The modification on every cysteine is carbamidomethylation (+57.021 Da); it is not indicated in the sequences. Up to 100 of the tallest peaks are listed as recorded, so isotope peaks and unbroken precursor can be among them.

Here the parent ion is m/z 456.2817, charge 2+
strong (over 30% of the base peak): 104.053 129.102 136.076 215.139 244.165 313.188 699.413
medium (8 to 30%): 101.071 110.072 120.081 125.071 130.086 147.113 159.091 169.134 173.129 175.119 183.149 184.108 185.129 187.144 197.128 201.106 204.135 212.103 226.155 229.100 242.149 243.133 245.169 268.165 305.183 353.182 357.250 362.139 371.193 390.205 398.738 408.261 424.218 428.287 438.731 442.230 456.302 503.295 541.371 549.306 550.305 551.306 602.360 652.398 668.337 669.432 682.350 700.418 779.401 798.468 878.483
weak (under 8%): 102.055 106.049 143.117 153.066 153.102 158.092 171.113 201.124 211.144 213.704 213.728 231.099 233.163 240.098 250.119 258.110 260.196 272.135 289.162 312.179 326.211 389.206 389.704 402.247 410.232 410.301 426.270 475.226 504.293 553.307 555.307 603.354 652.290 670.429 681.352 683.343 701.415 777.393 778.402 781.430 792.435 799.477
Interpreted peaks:
- 101.071: imm(Q)
- 102.055: imm(E)
- 129.102: y1-18
- 130.086: y1-17
- 147.113: y1
- 215.139: a2
- 226.155: y2-18
- 243.133: b2
- 244.165: y2
- 245.169: y2 13C
- 313.188: QLA internal
- 353.182: b3-18
- 357.250: y3
- 371.193: b3
- 426.270: QLAL internal
- 428.287: y4
- 442.230: EQLA internal
- 541.371: y5
- 652.398: y6-17
- 669.432: y6
- 798.468: y7
- 799.477: y7 13C
Rank 1: IEQLALPK
Assignment confidence: 0.99
Formula: C42H74N10O12
Calculated mass: 910.5488 Da
Error: +0.1 ppm
Matched intensity: 36%
Bond coverage: 7 of 7
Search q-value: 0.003
Protein match: Testicular haploid expressed protein (DPMN_102590, A0A9D4LLL7)
Position in protein: 130-137
Precursor neutral mass: 910.549 Da
Residues whose order the peaks leave open: none

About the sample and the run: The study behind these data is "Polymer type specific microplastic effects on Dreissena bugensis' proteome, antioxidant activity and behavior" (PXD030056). The sample was taken from Dreissena rostriformis bugensis. The sample was digested using trypsin. For these measurements the instrument was Q Exactive HF-X.